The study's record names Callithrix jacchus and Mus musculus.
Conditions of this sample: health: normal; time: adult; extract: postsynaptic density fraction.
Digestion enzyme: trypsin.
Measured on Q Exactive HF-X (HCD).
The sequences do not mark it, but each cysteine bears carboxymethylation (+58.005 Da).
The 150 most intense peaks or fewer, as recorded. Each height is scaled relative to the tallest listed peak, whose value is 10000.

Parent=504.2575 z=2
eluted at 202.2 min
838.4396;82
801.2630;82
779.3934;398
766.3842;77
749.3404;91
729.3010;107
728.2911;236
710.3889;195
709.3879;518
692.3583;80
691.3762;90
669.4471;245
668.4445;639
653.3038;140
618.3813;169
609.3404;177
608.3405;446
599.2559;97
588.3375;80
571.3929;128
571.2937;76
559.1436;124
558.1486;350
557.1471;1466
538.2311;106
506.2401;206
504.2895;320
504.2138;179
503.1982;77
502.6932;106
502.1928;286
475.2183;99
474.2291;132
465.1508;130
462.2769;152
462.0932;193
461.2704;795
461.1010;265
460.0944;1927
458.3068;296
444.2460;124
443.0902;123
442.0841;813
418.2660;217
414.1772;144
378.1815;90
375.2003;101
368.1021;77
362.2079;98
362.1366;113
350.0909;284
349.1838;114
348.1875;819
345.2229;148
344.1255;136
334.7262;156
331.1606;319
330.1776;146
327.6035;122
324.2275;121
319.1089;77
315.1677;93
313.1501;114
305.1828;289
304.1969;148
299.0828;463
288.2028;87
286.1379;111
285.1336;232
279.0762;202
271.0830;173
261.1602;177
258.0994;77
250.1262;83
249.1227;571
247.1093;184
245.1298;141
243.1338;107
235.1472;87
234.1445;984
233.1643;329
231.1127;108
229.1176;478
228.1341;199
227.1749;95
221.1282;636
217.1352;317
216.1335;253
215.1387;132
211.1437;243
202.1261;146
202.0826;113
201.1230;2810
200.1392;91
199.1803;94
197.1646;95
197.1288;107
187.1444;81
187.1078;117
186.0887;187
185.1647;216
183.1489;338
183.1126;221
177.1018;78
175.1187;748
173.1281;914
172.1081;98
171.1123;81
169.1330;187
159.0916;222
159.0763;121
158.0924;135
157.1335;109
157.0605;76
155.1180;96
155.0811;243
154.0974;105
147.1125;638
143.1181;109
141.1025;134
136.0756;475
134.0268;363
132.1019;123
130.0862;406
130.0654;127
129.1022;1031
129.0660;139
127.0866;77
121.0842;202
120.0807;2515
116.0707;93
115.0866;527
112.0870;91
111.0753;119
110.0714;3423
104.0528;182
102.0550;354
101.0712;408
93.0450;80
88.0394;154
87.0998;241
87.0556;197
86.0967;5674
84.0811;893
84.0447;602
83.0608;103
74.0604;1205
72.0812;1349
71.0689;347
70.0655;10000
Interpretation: DLCSILASK - 0.99
Mods: only the fixed ones
Chemical formula: C42H74N10O16S
Cleavages seen: 6 of 8
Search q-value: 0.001
From protein: Ribonuclease inhibitor (RNH1, F7HNE6)
Protein positions: 217-225
Taxon: Callithrix jacchus
Order not fixed by the main ion series: D1-L2, S4-I5
Assignments: 84.0811 is immonium K-17, 86.0967 is immonium L/I, 87.0998 is immonium L/I M+1, 88.0394 is a(1), 129.1022 is y(1)-18, 130.0862 is y(1)-17, 147.1125 is y(1), 201.1230 is a(2), 202.1261 is a(2) M+1, 216.1335 is y(2)-18, 229.1176 is b(2), 234.1445 is y(2), 235.1472 is y(2) M+1, 305.1828 is y(3), 362.1366 is a(3), 418.2660 is y(4), 475.2183 is int. LCSI, 618.3813 is y(6), 779.3934 is y(7)